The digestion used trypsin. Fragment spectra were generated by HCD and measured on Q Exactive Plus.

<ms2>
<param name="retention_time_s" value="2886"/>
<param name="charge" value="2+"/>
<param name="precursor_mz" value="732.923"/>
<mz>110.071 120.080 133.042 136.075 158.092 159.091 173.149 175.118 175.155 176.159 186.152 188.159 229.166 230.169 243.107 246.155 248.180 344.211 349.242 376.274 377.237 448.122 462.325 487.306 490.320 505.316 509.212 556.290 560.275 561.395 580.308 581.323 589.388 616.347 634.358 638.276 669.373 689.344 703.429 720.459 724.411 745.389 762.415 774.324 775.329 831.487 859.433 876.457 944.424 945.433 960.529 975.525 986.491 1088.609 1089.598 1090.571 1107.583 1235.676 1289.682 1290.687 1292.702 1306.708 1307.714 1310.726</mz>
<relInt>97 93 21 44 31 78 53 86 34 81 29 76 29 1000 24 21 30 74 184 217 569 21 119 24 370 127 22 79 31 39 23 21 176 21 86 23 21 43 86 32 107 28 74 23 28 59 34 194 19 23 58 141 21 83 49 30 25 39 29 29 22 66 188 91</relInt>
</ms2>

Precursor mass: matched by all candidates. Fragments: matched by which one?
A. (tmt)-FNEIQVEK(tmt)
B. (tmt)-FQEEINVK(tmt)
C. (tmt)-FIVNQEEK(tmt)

C fits best.

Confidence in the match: almost certain
Annotated peaks: 376.274 y1, 505.316 y2, 634.358 y3, 762.415 y4, 876.457 y5, 975.525 y6, 1088.609 y7, 377.237 b1, 490.320 b2, 589.388 b3, 703.429 b4, 831.487 b5, 960.529 b6, 487.306 y2-H2O, 616.347 y3-H2O, 745.389 y4-NH3, 859.433 y5-NH3, 349.242 a1, 462.325 a2, 561.395 a3, 724.411 p-NH3²⁺, 243.107 int(NQ), 120.080 imm F, 230.169 tag ion